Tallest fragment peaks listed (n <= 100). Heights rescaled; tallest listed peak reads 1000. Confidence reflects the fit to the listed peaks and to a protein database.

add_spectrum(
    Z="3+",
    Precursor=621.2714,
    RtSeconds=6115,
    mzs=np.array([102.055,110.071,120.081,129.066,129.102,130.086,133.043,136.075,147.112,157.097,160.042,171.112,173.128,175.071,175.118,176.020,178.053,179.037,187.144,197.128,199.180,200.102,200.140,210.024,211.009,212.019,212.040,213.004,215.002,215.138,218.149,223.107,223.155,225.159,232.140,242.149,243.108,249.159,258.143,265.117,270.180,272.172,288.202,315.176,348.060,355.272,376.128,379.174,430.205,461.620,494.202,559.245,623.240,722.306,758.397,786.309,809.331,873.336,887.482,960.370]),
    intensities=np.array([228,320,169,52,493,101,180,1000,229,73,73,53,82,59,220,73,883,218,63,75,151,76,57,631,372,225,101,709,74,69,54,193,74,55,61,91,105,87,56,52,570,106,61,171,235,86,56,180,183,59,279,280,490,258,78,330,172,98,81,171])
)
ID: VGLIGSC[Carbamidomethyl]TNSSYEDM[Oxidation]GR - confident
Modified residues: carbamidomethylation on C7 and oxidation on M15
Molecular formula: C74H120N22O30S2
Monoisotopic mass: 1860.7982 Da
Error: -3.1 ppm
Backbone bonds with an ion: 10 of 16
Stretches of unproven order: V1-G2, I4-N9
Ions assigned: 175.118 -> y1; 232.140 -> y2; 379.174 -> y3; 494.202 -> y4; 623.240 -> y5; 786.309 -> y6; 873.336 -> y7; 960.370 -> y8; 157.097 -> b2; 270.180 -> b3; 315.176 -> y3-CH4SO; 430.205 -> y4-CH4SO; 559.245 -> y5-CH4SO; 722.306 -> y6-CH4SO; 129.102 -> a2; 258.143 -> int IGS; 376.128 -> int C[Carbamidomethyl]TN; 102.055 -> imm. E; 133.043 -> imm. C(cam); 136.075 -> imm. Y

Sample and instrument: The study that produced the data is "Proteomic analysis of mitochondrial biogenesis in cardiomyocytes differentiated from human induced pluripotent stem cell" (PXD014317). Organisms in this study: Homo sapiens and Mus musculus. Sample details: material: iPSC-derived cardiomyocytes; time: day 105 of differentiation; extract: mitochondria-enriched protein extract. Cleavage enzyme: trypsin. Instrument: Q Exactive.